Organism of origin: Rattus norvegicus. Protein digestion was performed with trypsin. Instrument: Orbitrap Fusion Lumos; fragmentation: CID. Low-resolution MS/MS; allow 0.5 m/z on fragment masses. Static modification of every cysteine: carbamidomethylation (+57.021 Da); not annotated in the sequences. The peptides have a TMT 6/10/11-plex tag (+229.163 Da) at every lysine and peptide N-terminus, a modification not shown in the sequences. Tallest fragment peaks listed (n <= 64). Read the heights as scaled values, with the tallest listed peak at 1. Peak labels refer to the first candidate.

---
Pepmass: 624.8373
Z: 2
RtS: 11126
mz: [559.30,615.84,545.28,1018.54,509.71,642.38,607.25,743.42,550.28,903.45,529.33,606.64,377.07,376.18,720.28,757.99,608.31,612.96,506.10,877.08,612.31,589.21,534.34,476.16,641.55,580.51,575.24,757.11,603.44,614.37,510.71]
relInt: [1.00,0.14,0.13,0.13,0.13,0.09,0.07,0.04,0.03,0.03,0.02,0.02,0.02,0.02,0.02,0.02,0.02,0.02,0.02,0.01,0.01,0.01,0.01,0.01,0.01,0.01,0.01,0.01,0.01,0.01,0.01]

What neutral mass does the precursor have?
1247.660 Da, i.e. (m/z − 1.00728) × 2.

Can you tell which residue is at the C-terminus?
L/I = leucine or isoleucine.

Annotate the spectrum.
* 607.25 = y5
* 529.33 = b3
* 642.38 = b4
* 743.42 = b5
* 903.45 = b6
* 1018.54 = b7
* 615.84 = precursor-H2O^2+
* 608.31 = y5 isotope

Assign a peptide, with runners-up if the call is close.
AEVITCDVL, 0.99

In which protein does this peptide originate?
Dihydrolipoyl dehydrogenase, mitochondrial (Dld, Q6P6R2), residues 301 to 309.

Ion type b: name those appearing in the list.
b3, b4, b5, b6 and b7.